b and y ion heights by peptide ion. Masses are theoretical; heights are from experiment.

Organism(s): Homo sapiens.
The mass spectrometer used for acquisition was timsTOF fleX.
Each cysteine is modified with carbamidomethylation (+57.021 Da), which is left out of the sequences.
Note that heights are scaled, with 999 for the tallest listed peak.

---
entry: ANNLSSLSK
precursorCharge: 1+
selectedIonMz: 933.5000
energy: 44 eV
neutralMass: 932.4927
m_z: [347.23,434.26,500.25,521.29,587.28,634.38,700.36,748.42]
rel: [534,395,534,790,999,465,569,105]
ion: ["y3","y4","b5","y5","b6","y6","b7","y7"]

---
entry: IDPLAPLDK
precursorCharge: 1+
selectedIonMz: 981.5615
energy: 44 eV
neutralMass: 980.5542
m_z: [262.14,326.17,472.28,510.29,607.34,753.45,868.48]
rel: [820,641,957,263,789,999,558]
ion: ["y2","b3","y4","b5","b6","y7","y8"]

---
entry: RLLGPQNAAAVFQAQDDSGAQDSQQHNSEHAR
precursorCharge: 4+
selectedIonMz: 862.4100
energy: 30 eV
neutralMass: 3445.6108
m_z: [425.75,461.27,496.79,546.32,619.85,683.88,719.40,779.45,783.43,826.36,840.94,850.49,883.88,921.53,941.39,941.97,992.56,1005.42,1040.94,1091.63,1104.97,1178.50,1366.76]
rel: [743,999,859,438,512,553,859,603,74,809,363,405,627,669,677,528,388,74,479,347,314,371,495]
ion: ["b8^2+","b9^2+","b10^2+","b11^2+","b12^2+","b13^2+","b14^2+","b7","b15^2+","y15^2+","b16^2+","b8","y16^2+","b9","y17^2+","b18^2+","b10","y18^2+","y19^2+","b11","y20^2+","y21^2+","b13"]

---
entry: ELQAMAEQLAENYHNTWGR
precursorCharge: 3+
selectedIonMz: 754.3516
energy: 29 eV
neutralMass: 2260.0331
m_z: [371.19,442.23,519.27,573.27,588.76,624.28,633.31,644.31,680.82,744.85,770.37,773.35,809.37,844.89,910.41,933.43,945.93,1009.96,1014.49,1047.48,1085.53,1176.52,1247.56,1360.64]
rel: [254,179,322,200,333,372,398,168,380,351,211,387,290,999,512,107,548,401,79,233,369,233,197,125]
ion: ["b3","b4","y4","b5","y9^2+","y10^2+","y5","b6","y11^2+","y12^2+","y6","b7","y13^2+","y14^2+","y15^2+","y7","y16^2+","y17^2+","b9","y8","b10","y9","y10","y11"]

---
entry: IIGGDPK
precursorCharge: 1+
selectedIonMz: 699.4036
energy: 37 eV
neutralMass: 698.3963
m_z: [244.17,416.21,456.25,473.24,586.32]
rel: [293,732,577,999,370]
ion: ["y2","y4","b5","y5","y6"]

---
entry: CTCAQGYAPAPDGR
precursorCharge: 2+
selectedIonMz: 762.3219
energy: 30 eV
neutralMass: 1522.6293
m_z: [422.12,444.22,515.26,612.31,621.21,678.23,683.35,841.30,903.43,912.33,1031.49,1102.53,1177.48,1349.52]
rel: [538,391,566,999,559,321,433,384,63,412,272,238,314,300]
ion: ["b3","y4","y5","y6","b5","b6","y7","b7","y9","b8","y10","y11","b11","b13"]

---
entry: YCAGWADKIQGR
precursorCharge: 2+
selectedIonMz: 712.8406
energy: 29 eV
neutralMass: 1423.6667
m_z: [324.10,395.14,452.16,601.38,638.24,709.28,716.40,787.44,973.52,1030.54,1101.58,1193.54]
rel: [999,358,431,526,95,652,736,862,505,200,315,410]
ion: ["b2","b3","b4","y5","b5","b6","y6","y7","y8","y9","y10","b10"]

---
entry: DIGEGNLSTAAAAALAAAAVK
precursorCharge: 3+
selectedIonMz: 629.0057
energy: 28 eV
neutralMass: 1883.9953
m_z: [317.22,415.18,459.29,499.80,530.33,586.25,643.41,714.45,785.49,828.95,856.53,927.56,998.60,1029.48,1099.65,1171.56,1186.68,1242.60]
rel: [831,975,927,999,361,638,915,831,710,313,819,831,120,457,734,132,421,602]
ion: ["y3","b4","y5","y12^2+","y6","b6","y7","y8","y9","y19^2+","y10","y11","y12","b11","y13","b13","y14","b14"]

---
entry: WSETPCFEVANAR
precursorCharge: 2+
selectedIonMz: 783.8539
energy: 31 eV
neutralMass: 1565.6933
m_z: [274.12,360.20,403.16,431.24,504.21,530.30,601.26,659.35,761.29,806.42,908.36,966.45,1037.40,1063.50,1136.47,1164.55,1207.51,1293.59,1380.62]
rel: [497,268,419,292,999,292,112,526,258,512,112,205,229,351,107,317,239,224,136]
ion: ["b2","y3","b3","y4","b4","y5","b5","y6","b6","y7","b7","y8","b8","y9","b9","y10","b10","y11","y12"]

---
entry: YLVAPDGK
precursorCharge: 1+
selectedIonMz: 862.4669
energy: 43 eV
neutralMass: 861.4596
m_z: [376.22,416.21,447.26,487.25,586.32,699.40,716.36]
rel: [704,693,999,590,420,272,579]
ion: ["b3","y4","b4","y5","y6","y7","b7"]